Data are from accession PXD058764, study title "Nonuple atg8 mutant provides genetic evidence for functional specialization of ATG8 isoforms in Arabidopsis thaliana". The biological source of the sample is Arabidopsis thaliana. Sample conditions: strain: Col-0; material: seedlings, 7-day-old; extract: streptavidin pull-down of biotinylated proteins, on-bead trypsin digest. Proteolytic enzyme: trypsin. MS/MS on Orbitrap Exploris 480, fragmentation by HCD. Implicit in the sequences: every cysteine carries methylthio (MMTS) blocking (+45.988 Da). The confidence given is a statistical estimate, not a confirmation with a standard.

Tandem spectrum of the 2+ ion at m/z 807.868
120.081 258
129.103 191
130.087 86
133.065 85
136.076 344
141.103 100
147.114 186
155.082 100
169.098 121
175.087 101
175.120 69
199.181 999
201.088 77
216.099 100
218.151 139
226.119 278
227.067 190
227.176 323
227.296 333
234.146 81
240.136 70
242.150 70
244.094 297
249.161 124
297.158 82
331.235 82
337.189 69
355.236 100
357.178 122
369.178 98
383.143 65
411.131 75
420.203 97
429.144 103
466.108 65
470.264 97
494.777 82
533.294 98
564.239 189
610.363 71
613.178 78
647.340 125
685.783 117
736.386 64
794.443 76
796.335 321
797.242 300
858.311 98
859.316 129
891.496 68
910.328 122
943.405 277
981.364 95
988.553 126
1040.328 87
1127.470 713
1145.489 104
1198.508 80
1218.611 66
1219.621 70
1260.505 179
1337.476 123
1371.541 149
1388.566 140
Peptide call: LIQDW(+15.99)FCNSDIAK
Probability correct: 90%
Close rivals: -
Formula: C71H107N17O22S2
Calculated mass: 1613.7218 Da
Intensity explained: 56%
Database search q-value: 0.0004
Order not fixed by the main ion series: S9-D10
Ion assignments:
mz,ion
120.08,immonium F
129.10,y1-H2O+
130.09,y1-NH3+
147.11,y1+
199.18,a2+
216.10,internal QD-CO
218.15,y2+
227.18,b2+
242.15,internal IQ
244.09,internal QD
331.24,y3+
355.24,b3+
357.18,internal IQD
466.11,internal CNSD
470.26,b4+
533.29,y5+
564.24,y9-H2O++
647.34,y6+
685.78,y11-H2O++
796.34,y7+
943.41,y8+
1127.47,y9-H2O+
1145.49,y9+
1260.51,y10+
1371.54,y11-NH3+
1388.57,y11+